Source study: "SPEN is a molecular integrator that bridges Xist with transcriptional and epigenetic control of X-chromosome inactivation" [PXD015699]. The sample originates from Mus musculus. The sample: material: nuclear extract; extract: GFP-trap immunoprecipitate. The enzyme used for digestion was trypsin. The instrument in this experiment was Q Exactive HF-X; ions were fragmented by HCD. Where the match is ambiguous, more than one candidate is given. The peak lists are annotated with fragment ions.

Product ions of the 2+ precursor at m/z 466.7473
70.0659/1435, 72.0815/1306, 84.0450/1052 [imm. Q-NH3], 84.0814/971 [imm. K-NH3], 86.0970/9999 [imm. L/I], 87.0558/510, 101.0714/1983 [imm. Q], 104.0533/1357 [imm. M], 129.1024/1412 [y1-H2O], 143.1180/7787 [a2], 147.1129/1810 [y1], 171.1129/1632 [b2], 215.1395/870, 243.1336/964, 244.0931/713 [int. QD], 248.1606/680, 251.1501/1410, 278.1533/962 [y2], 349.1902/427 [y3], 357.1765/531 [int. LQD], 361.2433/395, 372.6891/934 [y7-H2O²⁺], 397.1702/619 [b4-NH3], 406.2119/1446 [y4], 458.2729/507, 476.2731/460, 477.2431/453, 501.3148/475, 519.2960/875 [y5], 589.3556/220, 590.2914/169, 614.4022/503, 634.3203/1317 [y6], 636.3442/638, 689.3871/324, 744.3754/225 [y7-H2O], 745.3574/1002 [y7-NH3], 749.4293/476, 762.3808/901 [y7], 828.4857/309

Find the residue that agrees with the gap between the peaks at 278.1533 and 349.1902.
gap=71.0369; residue=alanine (A); residue mass=71.0371

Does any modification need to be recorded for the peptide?
No modifications to list.

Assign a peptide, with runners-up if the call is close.
GLQDLGAMK
Probability correct: 99%
Further peaks fit a co-eluting peptide: LHPEMSNLDLTK, 3+, precursor 466.58. Ions: y2 248.1606, b2 251.1501, y3 361.2433, y4 476.2731, b4 477.2431, y5 589.3556